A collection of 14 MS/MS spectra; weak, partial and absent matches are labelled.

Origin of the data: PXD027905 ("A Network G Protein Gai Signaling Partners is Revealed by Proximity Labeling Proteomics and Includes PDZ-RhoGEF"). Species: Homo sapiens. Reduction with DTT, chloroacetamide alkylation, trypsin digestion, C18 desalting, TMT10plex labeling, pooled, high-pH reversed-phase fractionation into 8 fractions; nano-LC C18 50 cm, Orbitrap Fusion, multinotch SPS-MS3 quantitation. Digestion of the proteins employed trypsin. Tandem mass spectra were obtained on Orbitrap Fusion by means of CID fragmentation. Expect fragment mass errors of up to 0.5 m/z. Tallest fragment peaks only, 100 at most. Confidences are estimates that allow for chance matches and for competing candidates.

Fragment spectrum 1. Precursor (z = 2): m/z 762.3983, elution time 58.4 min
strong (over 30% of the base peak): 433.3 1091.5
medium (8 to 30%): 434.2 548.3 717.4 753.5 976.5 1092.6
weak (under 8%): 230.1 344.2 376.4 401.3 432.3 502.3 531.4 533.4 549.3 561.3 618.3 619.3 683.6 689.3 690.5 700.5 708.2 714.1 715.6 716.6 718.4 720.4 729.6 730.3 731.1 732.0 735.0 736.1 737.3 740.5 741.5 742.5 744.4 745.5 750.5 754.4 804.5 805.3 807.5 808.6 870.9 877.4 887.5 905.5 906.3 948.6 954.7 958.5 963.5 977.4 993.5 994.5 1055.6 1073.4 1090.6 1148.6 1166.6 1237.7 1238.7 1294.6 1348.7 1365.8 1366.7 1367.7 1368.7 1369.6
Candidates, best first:
#1 [+229.1629]-GGGC[+57.0215]GVSTAN[+0.9840]GK[+229.1629] (98%)
Cleavages seen: 8 of 11
Neutral mass: 1522.782 Da
Matched peaks: 376.4 (y1 +K[+229.1629]), 433.3 (y2 +G), 548.3 (y3 +N[+0.9840]), 619.3 (y4 +A), 720.4 (y5 +T), 807.5 (y6 +S), 963.5 (y8 +GV), 561.3 (b4), 618.3 (b5 +G), 717.4 (b6 +V), 804.5 (b7 +S), 905.5 (b8 +T), 976.5 (b9 +A), 1091.5 (b10 +N[+0.9840]), 1148.6 (b11 +G), 689.3 (a6), 753.5 (p-H2O++), 434.2 (y2 13C), 549.3 (y3 13C), 718.4 (b6 13C), 805.3 (b7 13C), 808.6 (y6 13C), 906.3 (b8 13C), 977.4 (b9 13C), 1092.6 (b10 13C)

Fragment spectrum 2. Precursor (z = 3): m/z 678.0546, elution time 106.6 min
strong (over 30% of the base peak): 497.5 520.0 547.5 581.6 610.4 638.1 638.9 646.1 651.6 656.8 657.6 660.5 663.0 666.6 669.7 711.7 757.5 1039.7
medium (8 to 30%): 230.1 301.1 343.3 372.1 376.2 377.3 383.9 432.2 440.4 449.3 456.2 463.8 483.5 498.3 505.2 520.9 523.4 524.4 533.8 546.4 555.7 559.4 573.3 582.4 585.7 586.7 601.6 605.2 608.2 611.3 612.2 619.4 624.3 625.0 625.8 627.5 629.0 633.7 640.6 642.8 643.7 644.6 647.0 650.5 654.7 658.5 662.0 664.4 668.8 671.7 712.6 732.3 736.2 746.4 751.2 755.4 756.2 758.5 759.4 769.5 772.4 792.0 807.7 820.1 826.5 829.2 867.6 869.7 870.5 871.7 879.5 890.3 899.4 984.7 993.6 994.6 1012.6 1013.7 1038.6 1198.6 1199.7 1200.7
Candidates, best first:
#1 [+229.1629]-VAAHASLNPALFSM[+15.9949]K[+229.1629] isolated at M+1 (90%)
#2 [+229.1629]-VAAHASLN[+0.9840]PALFSM[+15.9949]K[+229.1629] (5%)
Cleavages seen: 8 of 14
Neutral mass: 2031.142 Da (M+1 peak)
Matched peaks for the first candidate: 376.2 (y1 +K[+229.1629]), 523.4 (y2 +M[+15.9949]), 610.4 (y3 +S), 757.5 (y4 +F), 870.5 (y5 +L), 1038.6 (y7 +PA), 520.0 (y7++), 383.9 (b6++), 879.5 (b7 +L), 440.4 (b7++), 993.6 (b8 +N), 497.5 (b8++), 581.6 (b10++ +PA), 638.1 (b11++ +L), 711.7 (b12++ +F), 301.1 (a1), 611.3 (y3 13C), 871.7 (y5 13C)

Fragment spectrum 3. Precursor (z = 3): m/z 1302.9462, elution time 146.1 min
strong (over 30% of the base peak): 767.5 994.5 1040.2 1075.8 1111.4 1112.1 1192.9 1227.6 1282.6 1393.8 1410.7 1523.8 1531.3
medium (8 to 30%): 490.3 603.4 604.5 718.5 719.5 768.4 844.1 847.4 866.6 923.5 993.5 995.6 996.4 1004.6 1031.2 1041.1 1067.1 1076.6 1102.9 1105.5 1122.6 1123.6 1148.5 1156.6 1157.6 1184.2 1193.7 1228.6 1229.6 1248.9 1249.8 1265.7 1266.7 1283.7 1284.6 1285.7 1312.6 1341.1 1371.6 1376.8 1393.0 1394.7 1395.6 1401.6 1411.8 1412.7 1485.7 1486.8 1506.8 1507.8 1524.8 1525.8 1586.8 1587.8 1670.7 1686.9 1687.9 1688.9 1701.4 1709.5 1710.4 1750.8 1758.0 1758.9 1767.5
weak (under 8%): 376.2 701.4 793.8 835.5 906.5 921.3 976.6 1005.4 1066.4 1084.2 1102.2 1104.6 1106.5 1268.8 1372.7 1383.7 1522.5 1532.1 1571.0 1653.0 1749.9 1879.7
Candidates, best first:
#1 [+229.1629]-TIC[+57.0215]YPEYAGSNTYEEAAAYIQC[+57.0215]QFEDLNK[+229.1629] (99%)
Cleavages seen: 23 of 28
Neutral mass: 3905.817 Da
Matched peaks: 376.2 (y1 +K[+229.1629]), 490.3 (y2 +N), 603.4 (y3 +L), 718.5 (y4 +D), 847.4 (y5 +E), 994.5 (y6 +F), 1122.6 (y7 +Q), 1282.6 (y8 +C[+57.0215]), 1410.7 (y9 +Q), 1523.8 (y10 +I), 1686.9 (y11 +Y), 844.1 (y11++), 1268.8 (y19++), 1341.1 (y21++ +GS), 1522.5 (y24++ +EYA), 1571.0 (y25++ +P), 767.5 (b4), 993.5 (b6 +PE), 1156.6 (b7 +Y), 1227.6 (b8 +A), 1371.6 (b10 +GS), 1485.7 (b11 +N), 1586.8 (b12 +T), 1749.9 (b13 +Y), 1004.6 (b15++ +EE), 1040.2 (b16++ +A), 1075.8 (b17++ +A), 1111.4 (b18++ +A), 1192.9 (b19++ +Y), 1653.0 (b26++), 1709.5 (b27++ +L), 701.4 (y4-NH3), 976.6 (y6-H2O), 1104.6 (y7-H2O), 1265.7 (y8-NH3), 1506.8 (y10-NH3), 1266.7 (b9-H2O), 1031.2 (b16-H2O++), 1066.4 (b17-H2O++), 1102.2 (b18-H2O++), 719.5 (y4 13C), 768.4 (b4 13C), 995.6 (y6 13C), 1123.6 (y7 13C), 1228.6 (b8 13C), 1283.7 (y8 13C), 1372.7 (b10 13C), 1411.8 (y9 13C), 1486.8 (b11 13C), 1507.8 (y10-NH3 13C), 1524.8 (y10 13C), 1587.8 (b12 13C), 1687.9 (y11 13C)

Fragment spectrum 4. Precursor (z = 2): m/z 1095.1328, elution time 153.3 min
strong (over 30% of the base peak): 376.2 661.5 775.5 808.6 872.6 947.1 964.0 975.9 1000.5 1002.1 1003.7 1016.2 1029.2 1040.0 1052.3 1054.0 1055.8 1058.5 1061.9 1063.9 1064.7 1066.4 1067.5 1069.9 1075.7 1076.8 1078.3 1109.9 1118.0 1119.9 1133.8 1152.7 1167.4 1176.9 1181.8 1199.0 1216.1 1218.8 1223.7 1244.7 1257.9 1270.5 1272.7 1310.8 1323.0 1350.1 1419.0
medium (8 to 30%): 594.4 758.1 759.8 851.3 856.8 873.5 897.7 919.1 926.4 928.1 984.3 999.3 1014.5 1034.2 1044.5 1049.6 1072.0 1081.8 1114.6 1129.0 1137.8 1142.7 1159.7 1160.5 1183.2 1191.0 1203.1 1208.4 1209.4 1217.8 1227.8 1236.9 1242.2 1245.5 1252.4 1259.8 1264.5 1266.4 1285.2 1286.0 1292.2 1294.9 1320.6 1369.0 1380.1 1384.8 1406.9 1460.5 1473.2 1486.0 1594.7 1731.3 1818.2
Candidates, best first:
#1 [+229.1629]-AAIGC[+57.0215]GIVESILNWVK[+229.1629] isolated at M+1 (35%)
Neutral mass: 2188.251 Da (M+1 peak)
Matched peaks: 376.2 (y1 +K[+229.1629]), 661.5 (y3 +WV), 775.5 (y4 +N), 1217.8 (y8), 872.6 (b7), 1159.7 (a10), 873.5 (b7 13C)

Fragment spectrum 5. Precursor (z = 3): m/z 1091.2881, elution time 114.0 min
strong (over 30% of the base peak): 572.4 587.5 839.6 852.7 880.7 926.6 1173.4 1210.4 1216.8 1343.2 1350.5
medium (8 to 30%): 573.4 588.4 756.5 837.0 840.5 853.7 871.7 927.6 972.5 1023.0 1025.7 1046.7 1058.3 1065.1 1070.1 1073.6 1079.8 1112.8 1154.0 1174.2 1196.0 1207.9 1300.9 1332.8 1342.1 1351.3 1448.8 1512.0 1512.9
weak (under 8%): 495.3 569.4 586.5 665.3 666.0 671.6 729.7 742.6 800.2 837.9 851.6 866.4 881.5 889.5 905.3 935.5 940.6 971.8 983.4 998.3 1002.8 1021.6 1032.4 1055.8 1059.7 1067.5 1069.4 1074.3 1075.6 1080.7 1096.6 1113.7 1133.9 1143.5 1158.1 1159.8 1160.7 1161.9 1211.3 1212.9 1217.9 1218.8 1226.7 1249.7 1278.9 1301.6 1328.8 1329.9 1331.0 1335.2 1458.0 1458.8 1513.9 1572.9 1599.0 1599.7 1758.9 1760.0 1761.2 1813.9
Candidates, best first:
#1 [+229.1629]-K[+229.1629]PPAPPSPVQSQSPSTNWSPAVPVK[+229.1629] isolated at M+1 (99%)
Cleavages seen: 16 of 24
Neutral mass: 3270.842 Da (M+1 peak)
Matched peaks: 572.4 (y3 +PVK[+229.1629]), 671.6 (y4 +V), 742.6 (y5 +A), 839.6 (y6 +P), 926.6 (y7 +S), 1112.8 (y8 +W), 1226.7 (y9 +N), 756.5 (y12++ +PST), 1599.0 (y13 +S), 800.2 (y13++), 1813.9 (y15 +SQ), 1210.4 (y21++), 1343.2 (y24++ +PPA), 587.5 (b1 +[+229.1629]-K[+229.1629]), 852.7 (b4 +PPA), 1046.7 (b6 +PP), 1329.9 (b9 +SPV), 1458.0 (b10 +Q), 837.0 (b12++ +SQ), 880.7 (b13++ +S), 972.5 (b15++ +PS), 1023.0 (b16++ +T), 1173.4 (b18++ +NW), 1216.8 (b19++ +S), 1300.9 (b21++ +PA), 1350.5 (b22++ +V), 1448.8 (b24++ +PV), 871.7 (b13-H2O++), 1207.9 (b19-H2O++), 573.4 (y3 13C), 588.4 (b1 13C), 840.5 (y6 13C), 853.7 (b4 13C), 927.6 (y7 13C), 1113.7 (y8 13C), 1331.0 (b9 13C)

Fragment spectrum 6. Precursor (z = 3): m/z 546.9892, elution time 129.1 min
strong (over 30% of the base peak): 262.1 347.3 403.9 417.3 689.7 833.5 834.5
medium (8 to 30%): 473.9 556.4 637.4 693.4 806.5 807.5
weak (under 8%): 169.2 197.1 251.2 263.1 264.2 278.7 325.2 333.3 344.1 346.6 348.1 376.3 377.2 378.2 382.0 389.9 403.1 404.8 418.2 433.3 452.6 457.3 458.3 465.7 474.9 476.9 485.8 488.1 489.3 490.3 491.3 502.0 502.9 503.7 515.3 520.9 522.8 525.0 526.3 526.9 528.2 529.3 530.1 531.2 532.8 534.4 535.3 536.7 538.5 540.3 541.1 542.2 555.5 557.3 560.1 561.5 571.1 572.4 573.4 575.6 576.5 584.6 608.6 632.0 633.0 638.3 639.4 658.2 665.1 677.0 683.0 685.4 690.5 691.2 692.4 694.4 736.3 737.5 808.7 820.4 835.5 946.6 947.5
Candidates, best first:
#1 [+229.1629]-NIVHLPVFLN[+0.9840]SR (99%)
Cleavages seen: 10 of 11
Neutral mass: 1637.946 Da
Matched peaks: 262.1 (y2 +SR), 377.2 (y3 +N[+0.9840]), 490.3 (y4 +L), 637.4 (y5 +F), 736.3 (y6 +V), 833.5 (y7 +P), 417.3 (y7++), 473.9 (y8++ +L), 344.1 (b1 +[+229.1629]-N), 457.3 (b2 +I), 556.4 (b3 +V), 693.4 (b4 +H), 347.3 (b4++), 806.5 (b5 +L), 403.9 (b5++), 502.0 (b7++ +PV), 632.0 (b9++ +FL), 689.7 (b10++ +N[+0.9840]), 378.2 (y3 13C), 491.3 (y4 13C), 557.3 (b3 13C), 638.3 (y5 13C), 694.4 (b4 13C), 807.5 (b5 13C), 834.5 (y7 13C)

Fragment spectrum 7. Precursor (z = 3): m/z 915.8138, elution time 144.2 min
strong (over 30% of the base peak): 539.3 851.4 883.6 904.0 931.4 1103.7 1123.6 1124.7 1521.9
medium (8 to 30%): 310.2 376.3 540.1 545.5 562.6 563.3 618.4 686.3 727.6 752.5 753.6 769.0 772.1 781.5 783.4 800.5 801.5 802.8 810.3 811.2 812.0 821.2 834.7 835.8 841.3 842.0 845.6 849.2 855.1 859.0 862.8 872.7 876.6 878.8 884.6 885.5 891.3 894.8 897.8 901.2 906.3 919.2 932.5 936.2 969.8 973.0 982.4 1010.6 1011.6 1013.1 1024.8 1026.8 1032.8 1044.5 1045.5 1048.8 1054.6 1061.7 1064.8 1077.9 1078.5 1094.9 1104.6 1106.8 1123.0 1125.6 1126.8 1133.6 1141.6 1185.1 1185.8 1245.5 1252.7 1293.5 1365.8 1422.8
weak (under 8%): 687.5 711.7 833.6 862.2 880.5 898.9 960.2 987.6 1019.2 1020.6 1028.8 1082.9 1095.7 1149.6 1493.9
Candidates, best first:
#1 [+229.1629]-YFQLTQLPDNSYIMNFYK[+229.1629] isolated at M+2 (45%)
#2 [+229.1629]-YFQLTQLPDN[+0.9840]SYIMNFYK[+229.1629] isolated at M+1 (40%)
#3 [+229.1629]-YFQLTQLPDNSYIMN[+0.9840]FYK[+229.1629] isolated at M+1 (5%)
#4 [+229.1629]-YFQLTQ[+0.9840]LPDNSYIMNFYK[+229.1629] isolated at M+1 (5%)
Neutral mass: 2744.420 Da (M+2 peak)
Matched peaks for the first candidate: 376.3 (y1 +K[+229.1629]), 539.3 (y2 +Y), 686.3 (y3 +F), 800.5 (y4 +N), 931.4 (y5 +M), 1044.5 (y6 +I), 811.2 (y11++), 781.5 (b4), 1010.6 (b6 +TQ), 1123.6 (b7 +L), 769.0 (b11++), 783.4 (y4-NH3), 1020.6 (b15-H2O++), 973.0 (b14++ or y14-H2O++), 801.5 (y4 13C), 932.5 (y5 13C), 1011.6 (b6 13C)

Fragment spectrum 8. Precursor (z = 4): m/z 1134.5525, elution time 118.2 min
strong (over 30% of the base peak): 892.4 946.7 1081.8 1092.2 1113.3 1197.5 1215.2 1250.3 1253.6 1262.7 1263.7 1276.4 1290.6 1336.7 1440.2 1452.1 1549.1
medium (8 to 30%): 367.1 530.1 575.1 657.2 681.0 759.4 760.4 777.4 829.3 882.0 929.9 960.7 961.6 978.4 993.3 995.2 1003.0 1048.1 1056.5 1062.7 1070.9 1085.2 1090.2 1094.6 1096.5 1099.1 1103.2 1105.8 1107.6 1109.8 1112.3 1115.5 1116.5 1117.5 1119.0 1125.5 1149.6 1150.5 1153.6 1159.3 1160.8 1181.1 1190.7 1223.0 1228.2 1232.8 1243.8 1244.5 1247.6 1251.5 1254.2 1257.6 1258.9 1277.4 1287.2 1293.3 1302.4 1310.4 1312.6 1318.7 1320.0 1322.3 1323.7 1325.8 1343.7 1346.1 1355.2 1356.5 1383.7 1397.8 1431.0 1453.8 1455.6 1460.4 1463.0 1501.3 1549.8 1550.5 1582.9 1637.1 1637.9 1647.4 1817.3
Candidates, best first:
#1 [+229.1629]-ASLEFDGEALPC[+57.0215]HPQEQ[+0.9840]QGVQPLTGC[+57.0215]HSGLDSVTEGPK[+229.1629] (35%)
#2 [+229.1629]-ASLEFDGEALPC[+57.0215]HPQ[+0.9840]EQQGVQPLTGC[+57.0215]HSGLDSVTEGPK[+229.1629] (30%)
#3 [+229.1629]-ASLEFDGEALPC[+57.0215]HPQEQQ[+0.9840]GVQPLTGC[+57.0215]HSGLDSVTEGPK[+229.1629] (15%)
Neutral mass: 4534.181 Da
Matched peaks for the first candidate: 760.4 (y5), 946.7 (y7 +SV), 1318.7 (y11), 1440.2 (y25++), 960.7 (y25+++), 1092.2 (y28+++ +PC[+57.0215]H), 777.4 (b5), 892.4 (b6 +D), 1149.6 (b9 +GEA), 1262.7 (b10 +L), 1070.9 (b17++), 1276.4 (b21++), 1197.5 (b31+++), 1355.2 (b36+++), 759.4 (b5-H2O), 1253.6 (y33+++ or b33-H2O+++), 1150.5 (b9 13C), 1263.7 (b10 13C)

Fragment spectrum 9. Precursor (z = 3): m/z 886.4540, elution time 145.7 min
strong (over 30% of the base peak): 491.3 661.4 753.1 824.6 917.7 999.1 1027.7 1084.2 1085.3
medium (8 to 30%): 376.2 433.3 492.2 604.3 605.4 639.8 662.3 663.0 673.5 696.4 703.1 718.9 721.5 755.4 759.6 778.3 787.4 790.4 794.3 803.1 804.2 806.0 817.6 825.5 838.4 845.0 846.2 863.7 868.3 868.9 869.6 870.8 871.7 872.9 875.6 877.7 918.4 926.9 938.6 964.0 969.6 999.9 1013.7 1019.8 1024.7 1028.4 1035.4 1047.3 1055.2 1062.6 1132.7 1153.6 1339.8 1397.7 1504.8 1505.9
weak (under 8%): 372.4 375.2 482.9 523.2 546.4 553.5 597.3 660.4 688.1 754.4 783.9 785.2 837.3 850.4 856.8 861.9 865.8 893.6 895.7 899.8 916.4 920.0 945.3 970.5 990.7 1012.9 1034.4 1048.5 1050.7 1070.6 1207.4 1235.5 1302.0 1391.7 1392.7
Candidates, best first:
#1 [+229.1629]-N[+0.9840]GTGINPYC[+57.0215]ALIEEAYGLDK[+229.1629] (95%)
Cleavages seen: 13 of 19
Neutral mass: 2656.340 Da
Matched peaks: 376.2 (y1 +K[+229.1629]), 491.3 (y2 +D), 604.3 (y3 +L), 661.4 (y4 +G), 824.6 (y5 +Y), 1153.6 (y8 +EEA), 806.0 (y12++), 673.5 (b5), 787.4 (b6 +N), 1207.4 (b9 +PYC[+57.0215]), 639.8 (b10++ +A), 1391.7 (b11 +L), 696.4 (b11++), 1504.8 (b12 +I), 753.1 (b12++), 817.6 (b13++ +E), 917.7 (b15++ +EA), 999.1 (b16++ +Y), 1027.7 (b17++ +G), 1084.2 (b18++ +L), 872.9 (b14-H2O++), 1132.7 (b19-H2O++), 492.2 (y2 13C), 605.4 (y3 13C), 662.3 (y4 13C), 825.5 (y5 13C), 1392.7 (b11 13C), 1505.9 (b12 13C)

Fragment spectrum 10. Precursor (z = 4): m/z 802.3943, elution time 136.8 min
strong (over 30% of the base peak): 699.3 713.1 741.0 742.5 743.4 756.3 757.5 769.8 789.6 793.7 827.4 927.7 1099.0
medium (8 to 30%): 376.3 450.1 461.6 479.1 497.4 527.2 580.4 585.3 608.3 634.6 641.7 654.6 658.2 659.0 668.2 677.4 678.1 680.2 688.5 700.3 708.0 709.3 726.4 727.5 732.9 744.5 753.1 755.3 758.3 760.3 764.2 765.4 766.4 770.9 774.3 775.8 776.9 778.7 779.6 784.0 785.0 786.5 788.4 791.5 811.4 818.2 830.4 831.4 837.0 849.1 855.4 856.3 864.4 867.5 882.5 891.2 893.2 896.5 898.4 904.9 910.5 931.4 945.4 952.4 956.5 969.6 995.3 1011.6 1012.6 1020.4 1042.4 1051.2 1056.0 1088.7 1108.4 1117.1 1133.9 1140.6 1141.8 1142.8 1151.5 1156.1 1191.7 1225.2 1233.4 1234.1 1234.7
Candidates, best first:
#1 [+229.1629]-GLAAAEPTAN[+0.9840]GGLALASIEDQGAAAGGYC[+57.0215]GSR (75%)
Neutral mass: 3205.548 Da
Matched peaks: 699.3 (y6), 756.3 (y7 +G), 827.4 (y8 +A), 898.4 (y9 +A), 927.7 (y19++), 1012.6 (y21++ +GL), 1099.0 (y23++ +N[+0.9840]G), 742.5 (b6), 1011.6 (b9 +PTA), 713.1 (b14++), 952.4 (y10-NH3), 969.6 (b19++ or y10), 743.4 (b6 13C)

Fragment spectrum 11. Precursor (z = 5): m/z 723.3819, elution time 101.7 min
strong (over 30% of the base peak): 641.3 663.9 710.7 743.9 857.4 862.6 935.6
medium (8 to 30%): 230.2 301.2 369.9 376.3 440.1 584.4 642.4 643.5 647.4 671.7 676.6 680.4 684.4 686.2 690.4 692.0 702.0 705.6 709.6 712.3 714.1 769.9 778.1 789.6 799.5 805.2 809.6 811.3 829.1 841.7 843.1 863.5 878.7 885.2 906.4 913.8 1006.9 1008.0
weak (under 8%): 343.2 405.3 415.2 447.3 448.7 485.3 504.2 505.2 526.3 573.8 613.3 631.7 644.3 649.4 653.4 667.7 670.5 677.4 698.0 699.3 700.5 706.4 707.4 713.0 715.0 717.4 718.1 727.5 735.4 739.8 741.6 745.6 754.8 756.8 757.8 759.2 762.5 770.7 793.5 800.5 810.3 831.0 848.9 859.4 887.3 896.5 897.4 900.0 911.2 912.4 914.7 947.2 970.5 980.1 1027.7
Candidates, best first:
#1 [+229.1629]-DSLYTSMPTLAGVAATESVTTSTQTEPPPAK[+229.1629] isolated at M+3 (70%)
Neutral mass: 3611.873 Da (M+3 peak)
Matched peaks: 376.3 (y1 +K[+229.1629]), 447.3 (y2 +A), 641.3 (y4 +PP), 369.9 (y5++ +P), 743.9 (y12++), 809.6 (b5), 896.5 (b6 +S), 690.4 (b4-H2O), 680.4 (a4), 642.4 (y4 13C)

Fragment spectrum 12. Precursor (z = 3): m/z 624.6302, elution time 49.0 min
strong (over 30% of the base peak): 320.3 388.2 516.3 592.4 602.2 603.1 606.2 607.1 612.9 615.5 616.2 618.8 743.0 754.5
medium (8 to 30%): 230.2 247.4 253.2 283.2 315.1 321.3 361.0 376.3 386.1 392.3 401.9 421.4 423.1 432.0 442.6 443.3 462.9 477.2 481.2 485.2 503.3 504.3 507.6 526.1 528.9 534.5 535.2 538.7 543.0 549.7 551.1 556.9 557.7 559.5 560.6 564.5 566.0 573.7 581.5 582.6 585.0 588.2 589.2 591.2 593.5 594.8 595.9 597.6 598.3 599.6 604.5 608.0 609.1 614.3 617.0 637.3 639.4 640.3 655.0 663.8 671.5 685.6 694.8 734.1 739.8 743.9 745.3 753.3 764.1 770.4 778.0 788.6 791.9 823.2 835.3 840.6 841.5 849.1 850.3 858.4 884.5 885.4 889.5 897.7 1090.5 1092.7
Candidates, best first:
#1 [+229.1629]-HSANMNFSNHN[+0.9840]NVR (98%)
Cleavages seen: 7 of 13
Neutral mass: 1870.869 Da
Matched peaks: 388.2 (y3 +NVR), 503.3 (y4 +N[+0.9840]), 754.5 (y6 +NH), 841.5 (y7 +S), 421.4 (y7++), 639.4 (b4), 320.3 (b4++), 770.4 (b5 +M), 884.5 (b6 +N), 516.3 (b7++ +F), 743.0 (b11++), 753.3 (y13++ or b5-NH3), 618.8 (p-H2O+++)

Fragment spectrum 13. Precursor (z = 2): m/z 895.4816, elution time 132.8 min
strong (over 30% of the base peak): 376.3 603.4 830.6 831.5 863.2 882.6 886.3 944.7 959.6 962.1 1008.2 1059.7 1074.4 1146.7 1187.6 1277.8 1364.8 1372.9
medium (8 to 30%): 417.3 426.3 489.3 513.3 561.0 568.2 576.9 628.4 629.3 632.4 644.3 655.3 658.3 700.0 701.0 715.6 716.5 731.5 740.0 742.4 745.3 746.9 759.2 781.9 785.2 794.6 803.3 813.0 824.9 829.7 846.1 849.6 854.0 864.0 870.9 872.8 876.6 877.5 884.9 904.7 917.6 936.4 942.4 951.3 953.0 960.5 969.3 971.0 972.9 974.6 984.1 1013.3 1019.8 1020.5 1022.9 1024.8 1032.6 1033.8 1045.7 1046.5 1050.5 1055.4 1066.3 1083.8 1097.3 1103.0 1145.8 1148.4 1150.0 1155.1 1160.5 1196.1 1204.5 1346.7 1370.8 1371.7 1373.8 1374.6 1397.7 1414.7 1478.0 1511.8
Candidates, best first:
#1 SPQISMSDIDLNLK[+229.1629] (99%)
Cleavages seen: 10 of 13
Neutral mass: 1788.949 Da
Matched peaks: 376.3 (y1 +K[+229.1629]), 489.3 (y2 +L), 603.4 (y3 +N), 716.5 (y4 +L), 831.5 (y5 +D), 944.7 (y6 +I), 1059.7 (y7 +D), 1146.7 (y8 +S), 1277.8 (y9 +M), 1364.8 (y10 +S), 426.3 (b4), 513.3 (b5 +S), 644.3 (b6 +M), 959.6 (b9 +SDI), 1074.4 (b10 +D), 1187.6 (b11 +L), 1414.7 (b13 +NL), 1346.7 (y10-H2O), 942.4 (b9-NH3), 1397.7 (b13-NH3), 886.3 (p-H2O++), 960.5 (b9 13C)

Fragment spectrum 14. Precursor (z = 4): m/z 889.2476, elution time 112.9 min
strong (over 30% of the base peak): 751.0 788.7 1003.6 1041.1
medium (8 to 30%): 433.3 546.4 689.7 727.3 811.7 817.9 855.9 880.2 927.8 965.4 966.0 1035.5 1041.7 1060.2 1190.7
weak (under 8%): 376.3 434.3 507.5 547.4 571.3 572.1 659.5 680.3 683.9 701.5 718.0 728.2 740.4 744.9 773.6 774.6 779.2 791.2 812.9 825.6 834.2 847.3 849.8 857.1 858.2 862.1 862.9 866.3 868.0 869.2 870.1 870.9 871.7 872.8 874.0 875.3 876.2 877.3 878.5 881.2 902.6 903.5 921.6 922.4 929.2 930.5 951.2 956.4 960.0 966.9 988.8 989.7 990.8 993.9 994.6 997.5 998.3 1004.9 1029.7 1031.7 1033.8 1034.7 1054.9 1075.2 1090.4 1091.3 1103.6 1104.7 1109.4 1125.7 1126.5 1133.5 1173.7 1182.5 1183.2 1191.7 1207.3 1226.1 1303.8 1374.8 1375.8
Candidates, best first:
#1 [+229.1629]-TPVK[+229.1629]EQPQLTSTC[+57.0215]HIAISNSENLLGK[+229.1629] isolated at M+1 (99%)
Cleavages seen: 13 of 25
Neutral mass: 3552.961 Da (M+1 peak)
Matched peaks: 376.3 (y1 +K[+229.1629]), 433.3 (y2 +G), 546.4 (y3 +L), 659.5 (y4 +L), 773.6 (y5 +N), 902.6 (y6 +E), 989.7 (y7 +S), 1103.6 (y8 +N), 1190.7 (y9 +S), 1303.8 (y10 +I), 1374.8 (y11 +A), 965.4 (b13++), 689.7 (b14+++ +H), 727.3 (b15+++ +I), 751.0 (b16+++ +A), 788.7 (b17+++ +I), 817.9 (b18+++ +S), 855.9 (b19+++ +N), 927.8 (b21+++ +SE), 1003.6 (b23+++ +NL), 1041.1 (b24+++ +L), 1060.2 (b25+++ +G), 434.3 (y2 13C), 547.4 (y3 13C), 774.6 (y5 13C), 903.5 (y6 13C), 990.8 (y7 13C), 1104.7 (y8 13C), 1191.7 (y9 13C), 1375.8 (y11 13C)